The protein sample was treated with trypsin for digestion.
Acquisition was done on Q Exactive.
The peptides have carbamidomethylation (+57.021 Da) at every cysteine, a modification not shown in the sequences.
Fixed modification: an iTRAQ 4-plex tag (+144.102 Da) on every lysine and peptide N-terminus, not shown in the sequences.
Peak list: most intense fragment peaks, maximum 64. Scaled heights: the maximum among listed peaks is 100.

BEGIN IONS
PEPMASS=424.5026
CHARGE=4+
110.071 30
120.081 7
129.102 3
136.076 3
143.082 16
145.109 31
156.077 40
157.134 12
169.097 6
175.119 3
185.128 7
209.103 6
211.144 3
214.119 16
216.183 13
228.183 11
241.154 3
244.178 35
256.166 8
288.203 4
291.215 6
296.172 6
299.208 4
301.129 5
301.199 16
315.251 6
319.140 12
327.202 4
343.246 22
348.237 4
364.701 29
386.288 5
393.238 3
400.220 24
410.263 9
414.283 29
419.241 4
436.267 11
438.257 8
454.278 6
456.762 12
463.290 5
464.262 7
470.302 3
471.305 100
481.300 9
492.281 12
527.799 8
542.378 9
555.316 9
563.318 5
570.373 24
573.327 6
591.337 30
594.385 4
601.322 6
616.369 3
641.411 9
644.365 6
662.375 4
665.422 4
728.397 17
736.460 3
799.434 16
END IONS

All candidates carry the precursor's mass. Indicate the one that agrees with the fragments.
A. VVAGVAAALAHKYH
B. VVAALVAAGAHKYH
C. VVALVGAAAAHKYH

Answer: A, VVAGVAAALAHKYH. Number of matched b and y ions: 18 for A, 11 for B and 11 for C.

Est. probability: 99%
Ion assignments:
471.31: b4
156.08: y1
244.18: b1
145.11: tag ion
591.34: y3
110.07: immonium H
414.28: b3
364.70: y4^2
400.22: y5^2
570.37: b5
343.25: b2
728.40: y4
214.12: AAA internal
799.43: y5
143.08: AA internal
216.18: a1
319.14: y2
492.28: y7^2
157.13: AL-CO internal
456.76: y6^2
436.27: KY internal
542.38: a5
410.26: HK internal
641.41: b6
481.30: AHK internal
527.80: y8^2
256.17: AAL internal
185.13: AL internal
573.33: y3-H2O
644.37: AHKY internal
315.25: a2
209.10: AH internal
296.17: y3^2
386.29: a3
563.32: y9^2
301.13: y2-H2O
327.20: VAGV internal
594.39: LAHK internal
136.08: immonium Y